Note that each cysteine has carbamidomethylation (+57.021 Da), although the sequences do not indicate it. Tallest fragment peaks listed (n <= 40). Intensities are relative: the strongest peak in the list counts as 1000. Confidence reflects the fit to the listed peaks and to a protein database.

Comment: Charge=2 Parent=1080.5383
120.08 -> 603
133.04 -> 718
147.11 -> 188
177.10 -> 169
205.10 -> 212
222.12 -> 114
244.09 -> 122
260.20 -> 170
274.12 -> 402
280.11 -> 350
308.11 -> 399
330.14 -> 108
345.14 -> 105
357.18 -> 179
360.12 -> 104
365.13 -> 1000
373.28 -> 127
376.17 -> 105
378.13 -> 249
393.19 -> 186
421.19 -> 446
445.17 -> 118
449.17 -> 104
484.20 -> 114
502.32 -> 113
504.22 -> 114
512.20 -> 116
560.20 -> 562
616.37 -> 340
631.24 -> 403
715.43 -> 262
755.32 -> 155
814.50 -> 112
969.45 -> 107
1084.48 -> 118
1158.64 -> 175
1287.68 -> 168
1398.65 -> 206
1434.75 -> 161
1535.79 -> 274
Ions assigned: b3 (365.13), immonium C(cam) (133.04), immonium F (120.08), int CFI (421.19), int FC (308.11), int FC-CO (280.11), y5 (616.37), y13 (1535.79), y6 (715.43), b2 (205.10), y1 (147.11), int EQV (357.18), y10 (1158.64), y2 (260.20), a2 (177.10), y11 (1287.68), y12 (1434.75), y3 (373.28), int NE (244.09), b4 (512.20), a4 (484.20), y4 (502.32), y7 (814.50), int SEQ (345.14)
First choice: GFCFITFESEQVVNELLK - 99%
Calculated mass: 2159.0609 Da; Share of listed intensity explained: 68%; Cleavages seen: 14 of 17; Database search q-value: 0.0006; Precursor neutral mass: 2159.062 Da

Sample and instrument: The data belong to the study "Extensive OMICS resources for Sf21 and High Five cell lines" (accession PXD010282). Organisms in this study: Spodoptera frugiperda and Trichoplusia ni. Experimental condition: strain: Sf21; material: cells; extract: tryptic peptides, high pH reversed-phase prefractionated; method: MaxQuant Andromeda peak list, HCD FTMS. The digesting enzyme was trypsin. The peak lists were processed by MaxQuant, which moves fragments of known charge to their 1+ m/z.